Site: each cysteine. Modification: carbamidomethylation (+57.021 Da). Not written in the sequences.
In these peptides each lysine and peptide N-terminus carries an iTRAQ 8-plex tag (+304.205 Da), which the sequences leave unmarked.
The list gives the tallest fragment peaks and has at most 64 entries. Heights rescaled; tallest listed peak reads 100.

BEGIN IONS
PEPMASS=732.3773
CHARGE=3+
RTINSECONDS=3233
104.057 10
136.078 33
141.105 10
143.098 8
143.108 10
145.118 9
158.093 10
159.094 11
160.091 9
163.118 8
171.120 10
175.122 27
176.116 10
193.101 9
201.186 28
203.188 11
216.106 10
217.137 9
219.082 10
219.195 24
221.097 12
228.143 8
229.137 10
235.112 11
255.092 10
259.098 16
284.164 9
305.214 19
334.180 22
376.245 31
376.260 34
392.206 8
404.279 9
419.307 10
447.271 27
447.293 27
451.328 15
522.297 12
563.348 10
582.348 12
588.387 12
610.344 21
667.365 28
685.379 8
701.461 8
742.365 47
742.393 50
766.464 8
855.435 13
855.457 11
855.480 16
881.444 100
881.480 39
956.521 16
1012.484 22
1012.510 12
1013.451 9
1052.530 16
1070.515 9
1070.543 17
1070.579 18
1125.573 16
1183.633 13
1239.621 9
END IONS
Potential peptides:
* AAYGVDMLNTIGYIYAR, 0.99
Chemical formula: C93[13C]7H155N24[15N]O28S
Precursor mass error: -13.6 ppm
Precursor neutral mass: 2194.110 Da
Residues whose order the peaks leave open: V5-D6, I14-A16
Ion assignments: {"y6": 742.393, "b6": 881.480, "Imm-Y": 136.078, "b1": 376.245, "b4": 667.365, "b2": 447.293, "y1": 175.122, "b3": 610.344, "tag ion": 305.214, "y9": 1070.579, "y7": 855.480, "b8": 1125.573, "y8": 956.521, "y10": 1183.633, "a3": 582.348, "y4": 522.297, "b7": 1012.510, "y1-NH3": 158.093, "b9": 1239.621, "y5": 685.379}

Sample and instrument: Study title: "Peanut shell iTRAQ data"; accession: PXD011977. The biological material was derived from Arachis hypogaea. Sample details: run type: fraction series; material: shell; extract: high-pH reversed-phase peptide fraction; itraq channels: mixed treatment conditions. Cleaved with trypsin. These spectra were measured on TripleTOF 5600.